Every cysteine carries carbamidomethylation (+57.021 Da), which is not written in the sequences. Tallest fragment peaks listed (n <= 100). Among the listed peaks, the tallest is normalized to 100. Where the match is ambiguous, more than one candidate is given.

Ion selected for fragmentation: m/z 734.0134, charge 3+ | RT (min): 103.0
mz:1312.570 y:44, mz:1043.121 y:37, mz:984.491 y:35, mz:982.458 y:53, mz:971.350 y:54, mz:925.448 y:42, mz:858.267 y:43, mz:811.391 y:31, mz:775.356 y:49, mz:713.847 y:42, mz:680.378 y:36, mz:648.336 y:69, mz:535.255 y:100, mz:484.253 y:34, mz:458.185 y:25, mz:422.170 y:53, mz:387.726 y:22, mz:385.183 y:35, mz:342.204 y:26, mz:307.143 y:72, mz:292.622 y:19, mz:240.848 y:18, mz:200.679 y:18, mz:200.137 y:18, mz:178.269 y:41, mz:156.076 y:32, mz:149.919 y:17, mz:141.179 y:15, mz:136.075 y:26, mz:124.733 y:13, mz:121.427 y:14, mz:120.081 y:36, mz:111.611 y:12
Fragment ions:
m/z 120.081: immonium F
m/z 136.075: immonium Y
m/z 307.143: y2
m/z 422.170: y3
m/z 458.185: b4
m/z 535.255: y4
m/z 648.336: y5
m/z 775.356: b7
m/z 811.391: y6
m/z 925.448: y7
m/z 982.458: y8
m/z 1312.570: y11
Matches:
1. VNEDVAFITDNGNYILDCK (confident, 99%)
Modified residues: only the fixed ones; Precursor error: +1.3 ppm; Share of listed intensity explained: 51%; Cleavages seen: 10 of 18; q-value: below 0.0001; From protein: Ribose-5-phosphate isomerase A (rpiA, P66694); Order not shown by the fragments: V1-D4, V5-F7, T9-N11, C18-K19

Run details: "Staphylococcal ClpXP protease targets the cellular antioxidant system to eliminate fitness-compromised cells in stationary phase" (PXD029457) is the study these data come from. Species of origin: Staphylococcus aureus. The proteins had been digested by trypsin. Run on Orbitrap Fusion Lumos.